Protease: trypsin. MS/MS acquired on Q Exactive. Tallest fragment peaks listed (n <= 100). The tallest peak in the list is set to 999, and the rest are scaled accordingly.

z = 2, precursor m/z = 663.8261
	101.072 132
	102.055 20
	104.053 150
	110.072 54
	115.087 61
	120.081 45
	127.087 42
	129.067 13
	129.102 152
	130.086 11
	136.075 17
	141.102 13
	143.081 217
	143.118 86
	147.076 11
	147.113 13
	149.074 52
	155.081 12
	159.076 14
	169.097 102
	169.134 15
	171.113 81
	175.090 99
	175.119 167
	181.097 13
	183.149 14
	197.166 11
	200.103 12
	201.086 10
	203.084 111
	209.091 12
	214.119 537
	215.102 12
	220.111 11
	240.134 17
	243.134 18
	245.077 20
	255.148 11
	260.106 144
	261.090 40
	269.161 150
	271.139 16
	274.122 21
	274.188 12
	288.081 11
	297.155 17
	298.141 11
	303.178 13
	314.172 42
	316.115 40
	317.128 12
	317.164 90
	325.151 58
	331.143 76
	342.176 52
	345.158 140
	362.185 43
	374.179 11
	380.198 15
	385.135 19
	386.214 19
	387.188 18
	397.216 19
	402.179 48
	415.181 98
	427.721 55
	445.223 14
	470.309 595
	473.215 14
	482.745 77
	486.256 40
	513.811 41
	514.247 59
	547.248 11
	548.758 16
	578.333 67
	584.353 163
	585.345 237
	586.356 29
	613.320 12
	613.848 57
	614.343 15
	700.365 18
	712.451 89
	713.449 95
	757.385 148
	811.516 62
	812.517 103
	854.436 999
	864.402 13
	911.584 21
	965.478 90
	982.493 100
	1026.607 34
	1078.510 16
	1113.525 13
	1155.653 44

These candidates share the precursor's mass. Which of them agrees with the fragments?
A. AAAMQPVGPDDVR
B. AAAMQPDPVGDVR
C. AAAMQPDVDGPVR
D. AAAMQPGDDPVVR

Candidate D. b and y ions matched in the spectrum: 11 for A, 11 for B, 11 for C and 13 for D.

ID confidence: 99%
Annotation: y_8 (854.436), y_4 (470.309), b_3 (214.119), b_2 (143.081), y_1 (175.119), Imm-M (104.053), y_7 (757.385), internal-MQ (260.106), b_4 (345.158), Imm-Q (101.072), internal-AM (203.084), y_9 (982.493), internal-AM-CO (175.090), y_9-NH3 (965.478), a_4 (317.164), y_9-H2O++ (482.745), internal-AMQ (331.143), a_2 (115.087), y_8++ (427.721), y_6-NH3++ (342.176), internal-AAMQ (402.179), internal-PG-CO (127.087), internal-AAM (274.122), internal-PGDD (385.135), y_6 (700.365), y_10-NH3++ (548.758), b_5 (473.215), a_5 (445.223), y_10 (1113.525), y_2 (274.188), internal-PG (155.081), internal-GDD (288.081)
Further peaks fit a co-eluting peptide: VAEDVVKPALQR, 2+, precursor 662.88. Ions: b_2 (171.113), y_2 (303.178), b_4 (415.181), b_5 (514.247), y_5 (584.353), b_6 (613.320), y_6 (712.451), y_7 (811.516)